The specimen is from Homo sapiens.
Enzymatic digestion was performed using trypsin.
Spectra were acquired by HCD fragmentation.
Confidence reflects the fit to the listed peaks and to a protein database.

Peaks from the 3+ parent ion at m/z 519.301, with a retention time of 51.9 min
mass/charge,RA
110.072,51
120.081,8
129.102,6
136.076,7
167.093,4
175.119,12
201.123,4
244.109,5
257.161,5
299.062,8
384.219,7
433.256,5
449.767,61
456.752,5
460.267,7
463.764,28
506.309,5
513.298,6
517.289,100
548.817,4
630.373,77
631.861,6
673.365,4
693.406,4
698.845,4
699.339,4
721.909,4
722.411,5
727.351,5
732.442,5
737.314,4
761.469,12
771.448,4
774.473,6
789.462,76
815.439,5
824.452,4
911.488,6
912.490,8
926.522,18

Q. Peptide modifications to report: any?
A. No, there is none to report.

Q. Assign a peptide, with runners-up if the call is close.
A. LYRVISGHLGWVR
Estimated confidence: almost certain, 99%
Could also be: n/a

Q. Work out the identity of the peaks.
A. 110.07 (H immonium), 136.08 (Y immonium), 175.12 (y1), 201.12 (IS internal), 244.11 (GW internal), 257.16 (y2-NH3), 384.22 (y6(2+)), 433.26 (b3), 460.27 (y3), 463.76 (b8(2+)), 513.30 (precursor-H2O(3+)), 517.29 (y4), 548.82 (b10(2+)), 630.37 (y5), 631.86 (y11-NH3(2+)), 721.91 (y12(2+)), 722.41 (y12(2+) isotope), 732.44 (b6), 761.47 (a7), 771.45 (b7-H2O), 789.46 (b7), 824.45 (y7), 911.49 (y8), 926.52 (b8)

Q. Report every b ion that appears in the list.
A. b3, b6, b7, b8 and b10.

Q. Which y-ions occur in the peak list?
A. y1, y3, y4, y5, y6, y7, y8 and y12.